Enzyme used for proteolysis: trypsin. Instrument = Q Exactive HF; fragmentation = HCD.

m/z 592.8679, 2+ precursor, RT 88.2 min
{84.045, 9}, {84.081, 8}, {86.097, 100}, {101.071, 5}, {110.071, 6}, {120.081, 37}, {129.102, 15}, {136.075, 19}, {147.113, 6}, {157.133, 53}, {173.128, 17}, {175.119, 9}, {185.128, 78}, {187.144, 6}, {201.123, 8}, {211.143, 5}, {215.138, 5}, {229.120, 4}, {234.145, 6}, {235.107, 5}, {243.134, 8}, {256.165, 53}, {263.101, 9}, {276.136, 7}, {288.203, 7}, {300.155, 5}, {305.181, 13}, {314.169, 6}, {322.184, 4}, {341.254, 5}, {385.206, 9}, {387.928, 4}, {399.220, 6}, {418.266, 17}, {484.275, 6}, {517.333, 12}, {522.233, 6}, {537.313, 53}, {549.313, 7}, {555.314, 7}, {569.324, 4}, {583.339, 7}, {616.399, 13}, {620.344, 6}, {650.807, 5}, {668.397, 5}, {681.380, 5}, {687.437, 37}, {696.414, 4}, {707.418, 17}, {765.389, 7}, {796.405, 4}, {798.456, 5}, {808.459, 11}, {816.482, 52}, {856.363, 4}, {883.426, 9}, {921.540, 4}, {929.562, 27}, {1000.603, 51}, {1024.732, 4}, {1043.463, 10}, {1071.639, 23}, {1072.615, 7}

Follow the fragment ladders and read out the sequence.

The precursor, m/z 592.8679 with charge state 2+, has neutral mass 1183.721 Da.

y series, C-terminal end first, starting from the mass of water plus a proton (19.018):
y1 147.113: +128.095 = K
y2 234.145: +87.032 = S
y3 305.181: +71.036 = A
y4 418.266: +113.085 = L/I
y5 517.333: +99.067 = V
y6 616.399: +99.066 = V
y7 687.437: +71.038 = A
y8 816.482: +129.045 = E
y9 929.562: +113.080 = L/I
y10 1000.603: +71.041 = A
y11 1071.639: +71.036 = A
Subtracting the last y ion from MH+: 113.09 = L/I

Start at 1.007 (a proton) and follow the b series from the N-terminus:
b2 185.128: +184.121 = possibly A + L/I (order not shown)
b3 256.165: +71.037 = A
b ion 569.324: +313.159 = an open gap
b ion 668.397: +99.073 = V

Result: IAALEAVVIASK, 1183.718 Da (calculated). Note that the steps do not separate L from I.

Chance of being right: 0.99
Ions assigned: imm(E-H2O) (84.045), imm(K-NH3) (84.081), imm(L/I) (86.097), y1-H2O (129.102), y1 (147.113), a2 (157.133), b2 (185.128), internal LE-CO (215.138), y2 (234.145), internal LE (243.134), b3 (256.165), internal EAV (300.155), y3 (305.181), internal ALE (314.169), internal AALE (385.206), internal EAVV (399.220), y4 (418.266), y5 (517.333), b6 (569.324), y6 (616.399), b7 (668.397), y7 (687.437), y8 (816.482), y9 (929.562), y10 (1000.603), y11 (1071.639)